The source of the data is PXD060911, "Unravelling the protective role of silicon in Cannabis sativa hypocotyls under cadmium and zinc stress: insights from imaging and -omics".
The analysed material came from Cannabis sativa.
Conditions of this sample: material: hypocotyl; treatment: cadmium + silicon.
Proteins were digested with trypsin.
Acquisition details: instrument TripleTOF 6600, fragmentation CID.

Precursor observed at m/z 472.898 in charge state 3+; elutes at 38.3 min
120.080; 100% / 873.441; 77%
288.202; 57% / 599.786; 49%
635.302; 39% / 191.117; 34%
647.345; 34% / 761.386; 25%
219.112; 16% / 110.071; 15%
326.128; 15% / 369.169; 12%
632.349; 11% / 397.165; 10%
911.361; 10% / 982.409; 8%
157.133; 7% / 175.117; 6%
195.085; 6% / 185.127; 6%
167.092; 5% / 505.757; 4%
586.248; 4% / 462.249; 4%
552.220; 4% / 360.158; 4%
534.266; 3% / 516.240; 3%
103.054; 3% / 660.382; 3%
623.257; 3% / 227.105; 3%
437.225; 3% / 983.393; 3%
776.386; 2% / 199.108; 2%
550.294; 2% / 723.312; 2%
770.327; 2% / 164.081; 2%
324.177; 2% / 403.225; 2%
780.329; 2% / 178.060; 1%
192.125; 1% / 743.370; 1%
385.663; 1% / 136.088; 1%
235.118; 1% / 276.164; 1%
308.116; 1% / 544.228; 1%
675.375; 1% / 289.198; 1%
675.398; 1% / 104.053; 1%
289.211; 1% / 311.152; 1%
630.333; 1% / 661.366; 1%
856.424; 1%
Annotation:
175.117: y1 +R
288.202: y2 +L
403.225: y3 +D
550.294: y4 +F
647.345: y5 +P
324.177: y5²⁺
776.386: y6 +E
873.441: y7 +P
437.225: y7²⁺
505.757: y8²⁺ +H
534.266: y9²⁺ +G
599.786: y10²⁺ +M
635.302: y11²⁺ +A
219.112: b2 +FA
544.228: b5 +MGH
770.327: b7 +PE
385.663: b7²⁺
630.333: y5-NH3
856.424: y7-NH3
191.117: a2
167.092: GH-CO internal
195.085: GH internal
235.118: HP internal
326.128: MGH internal
397.165: AMGH internal
586.248: PEPFD internal
104.053: imm. M
110.071: imm. H
120.080: imm. F
Candidate: FAMGHPEPFDLR 99%
Modifications: none
Chemical formula: C65H93N17O17S
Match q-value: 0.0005
Precursor neutral mass: 1415.672 Da
Stretches of unproven order: none